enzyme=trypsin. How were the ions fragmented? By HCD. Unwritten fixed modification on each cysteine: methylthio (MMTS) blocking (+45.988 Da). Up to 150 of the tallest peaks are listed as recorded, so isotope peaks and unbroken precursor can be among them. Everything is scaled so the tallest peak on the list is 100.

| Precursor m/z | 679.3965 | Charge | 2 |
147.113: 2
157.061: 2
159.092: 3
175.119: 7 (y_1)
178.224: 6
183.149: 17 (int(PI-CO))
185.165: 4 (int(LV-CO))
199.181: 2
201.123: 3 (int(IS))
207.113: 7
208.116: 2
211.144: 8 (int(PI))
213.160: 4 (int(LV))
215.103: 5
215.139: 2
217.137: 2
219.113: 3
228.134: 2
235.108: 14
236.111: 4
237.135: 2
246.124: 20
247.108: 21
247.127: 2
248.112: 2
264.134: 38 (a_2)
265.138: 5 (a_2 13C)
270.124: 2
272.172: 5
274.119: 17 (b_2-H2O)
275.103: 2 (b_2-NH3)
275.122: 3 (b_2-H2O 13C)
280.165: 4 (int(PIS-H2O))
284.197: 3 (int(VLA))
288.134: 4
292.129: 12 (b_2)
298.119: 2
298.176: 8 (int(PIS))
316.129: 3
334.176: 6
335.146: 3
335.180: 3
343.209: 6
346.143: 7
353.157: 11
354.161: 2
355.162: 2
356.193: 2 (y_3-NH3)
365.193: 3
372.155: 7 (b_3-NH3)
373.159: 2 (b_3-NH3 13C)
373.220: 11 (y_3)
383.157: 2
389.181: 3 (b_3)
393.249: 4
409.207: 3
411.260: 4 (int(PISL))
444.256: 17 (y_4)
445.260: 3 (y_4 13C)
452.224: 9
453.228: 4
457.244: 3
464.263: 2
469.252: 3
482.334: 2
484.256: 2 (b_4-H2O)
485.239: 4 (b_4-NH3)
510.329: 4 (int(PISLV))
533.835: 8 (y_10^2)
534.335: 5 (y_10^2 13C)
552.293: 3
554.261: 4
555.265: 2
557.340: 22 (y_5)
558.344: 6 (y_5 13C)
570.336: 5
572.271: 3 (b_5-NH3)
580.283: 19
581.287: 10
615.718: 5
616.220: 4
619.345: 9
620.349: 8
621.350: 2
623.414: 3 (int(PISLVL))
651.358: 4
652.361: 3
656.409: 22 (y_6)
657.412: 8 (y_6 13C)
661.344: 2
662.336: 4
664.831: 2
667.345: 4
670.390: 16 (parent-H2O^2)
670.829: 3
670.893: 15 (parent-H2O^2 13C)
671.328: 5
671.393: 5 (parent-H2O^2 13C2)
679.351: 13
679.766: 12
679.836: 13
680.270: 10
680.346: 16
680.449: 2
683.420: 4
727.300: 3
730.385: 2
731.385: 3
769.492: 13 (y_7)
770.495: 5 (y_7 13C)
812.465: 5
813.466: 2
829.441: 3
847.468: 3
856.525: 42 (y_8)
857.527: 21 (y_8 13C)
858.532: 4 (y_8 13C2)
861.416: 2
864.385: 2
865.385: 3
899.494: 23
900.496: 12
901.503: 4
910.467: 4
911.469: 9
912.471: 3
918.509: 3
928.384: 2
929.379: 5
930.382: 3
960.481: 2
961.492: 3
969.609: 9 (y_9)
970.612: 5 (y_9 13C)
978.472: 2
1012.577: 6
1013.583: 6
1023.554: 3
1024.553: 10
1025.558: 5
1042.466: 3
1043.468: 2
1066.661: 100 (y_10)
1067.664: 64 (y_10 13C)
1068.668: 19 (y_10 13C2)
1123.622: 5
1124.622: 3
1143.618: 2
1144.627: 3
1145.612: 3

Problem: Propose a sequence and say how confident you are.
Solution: QYPISLVLAPTR
Probability: 99%
Apparently also in the isolation window: VDMLSEINIAPR, charge 2, m/z 679.36; its peaks: b_2 215.103, y_2 272.172, y_3 343.209, b_3 346.143, y_5 570.336, y_6 683.420, y_7 812.465, y_8 899.494, y_9 1012.577, y_10 1143.618